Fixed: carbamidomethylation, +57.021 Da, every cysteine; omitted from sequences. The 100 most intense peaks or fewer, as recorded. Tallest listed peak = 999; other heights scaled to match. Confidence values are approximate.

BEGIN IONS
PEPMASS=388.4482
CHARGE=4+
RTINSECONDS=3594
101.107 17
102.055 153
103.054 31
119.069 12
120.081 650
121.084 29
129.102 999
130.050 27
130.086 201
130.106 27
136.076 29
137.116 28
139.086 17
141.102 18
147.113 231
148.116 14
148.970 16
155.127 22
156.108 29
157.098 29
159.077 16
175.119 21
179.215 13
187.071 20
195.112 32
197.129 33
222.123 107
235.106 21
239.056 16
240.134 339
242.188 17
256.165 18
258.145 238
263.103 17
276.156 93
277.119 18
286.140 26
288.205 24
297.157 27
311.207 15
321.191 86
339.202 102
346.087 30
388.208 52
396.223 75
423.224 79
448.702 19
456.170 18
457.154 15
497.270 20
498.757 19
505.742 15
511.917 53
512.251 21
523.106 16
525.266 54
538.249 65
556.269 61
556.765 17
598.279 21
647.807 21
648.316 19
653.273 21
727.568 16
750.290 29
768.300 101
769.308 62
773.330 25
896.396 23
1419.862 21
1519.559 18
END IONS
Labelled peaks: 147.113 [y1], 276.156 [y2], 423.224 [y3], 538.249 [y4], 653.273 [y5], 768.300 [y6], 896.396 [y7], 448.702 [y7++], 598.279 [y10++], 647.807 [y11++], 129.102 [y1-H2O], 130.086 [y1-NH3], 258.145 [y2-H2O], 750.290 [y6-H2O], 240.134 [b2-NH3], 120.081 [b2-H2O++], 339.202 [b3-NH3], 396.223 [b4-NH3], 525.266 [b5-NH3], 498.757 [b9-NH3++], 556.269 [b10-NH3++], 157.098 [internal VG], 159.077 [internal GE-CO], 187.071 [internal GE], 235.106 [internal DF-CO], 242.188 [internal LK], 263.103 [internal DF], 277.119 [internal FE], 286.140 [internal VGE], 346.087 [internal DDD], 101.107 [immonium K], 102.055 [immonium E], 130.106 [y1-H2O M+1], 148.116 [y1 M+1], 769.308 [y6 M+1]
Shortlist: {"QKVGELKDDDFEK": "99%"}
PTMs: none
Elemental formula: C67H107N17O25
Calculated mass: 1549.7624 Da
Cleavages seen: 9 of 12
Protein: Dual specificity mitogen-activated protein kinase kinase 1 (MAP2K1, Q02750)
Protein positions: 58-70
Species: Homo sapiens
Residues the ladder does not order: Q1-K2, G4-L6

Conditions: Taxonomy: Homo sapiens. Formalin-fixed paraffin-embedded tumor tissues from 20 patients with diffuse large B-cell lymphoma were profiled by super-SILAC spike-in proteomics with hybrid label-free quantification to test whether protein expression segregates the cell-of-origin subtypes (ABC vs GCB). Each patient sample was fractionated into six strong anion exchange fractions, and support vector machines were used to select discriminating proteins. Sample details: material: formalin-fixed paraffin-embedded tumor tissue; clinical group: diffuse large B-cell lymphoma; mixed: patient tumor and super-SILAC cell line standard; extract: tryptic peptides, strong anion exchange fractionation. The proteins underwent trypsin digestion. Fragmentation technique: HCD.